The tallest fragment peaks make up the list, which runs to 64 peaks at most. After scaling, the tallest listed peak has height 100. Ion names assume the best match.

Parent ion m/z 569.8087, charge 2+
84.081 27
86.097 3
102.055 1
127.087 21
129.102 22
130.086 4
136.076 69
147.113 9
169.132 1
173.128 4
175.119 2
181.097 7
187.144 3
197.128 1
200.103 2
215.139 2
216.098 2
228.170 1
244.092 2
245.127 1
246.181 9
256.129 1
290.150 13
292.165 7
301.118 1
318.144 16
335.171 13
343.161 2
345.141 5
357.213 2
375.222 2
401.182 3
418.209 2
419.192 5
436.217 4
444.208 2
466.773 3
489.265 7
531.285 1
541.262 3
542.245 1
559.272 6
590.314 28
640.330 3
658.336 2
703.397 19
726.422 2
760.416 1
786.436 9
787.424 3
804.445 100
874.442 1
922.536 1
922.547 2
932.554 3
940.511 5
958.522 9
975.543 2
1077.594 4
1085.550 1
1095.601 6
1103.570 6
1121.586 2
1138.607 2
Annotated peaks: 84.081: immonium K-NH3; 86.097: immonium L/I; 102.055: immonium E; 129.102: y1-H2O+; 130.086: y1-NH3+; 136.076: immonium Y; 147.113: y1+; 187.144: int TI-CO; 197.128: int TI-H2O; 215.139: int TI; 216.098: int TN; 228.170: y2-H2O+; 244.092: int NE; 246.181: y2+; 318.144: b2-NH3+; 335.171: b2+; 343.161: int NEV; 345.141: int TNE; 357.213: y3-H2O+; 375.222: y3+; 418.209: b3-H2O+; 419.192: b3-NH3+; 436.217: b3+; 444.208: int TNEV; 489.265: y4+; 590.314: y5+; 703.397: y6+; 786.436: y7-H2O+; 787.424: y7-NH3+; 804.445: y7+; 958.522: y8-NH3+; 975.543: y8+; 1138.607: prec+
Likeliest peptide: YK[Carbamyl]TITNEVK (good, 90%)
Modified residues: carbamylation on K2
Elemental formula: C50H83N13O17
Calculated mass: 1137.6030 Da
Intensity explained: 77%

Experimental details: Species sampled: Pseudomonas aeruginosa BWHPSA046. Recorded for this sample: strain: PAO1; material: total cell lysate; extract: streptavidin enrichment of desthiobiotin-clicked proteins. Digested with trypsin. Which instrument? Q Exactive Plus. The peak lists were processed by MaxQuant, which moves fragments of known charge to their 1+ m/z.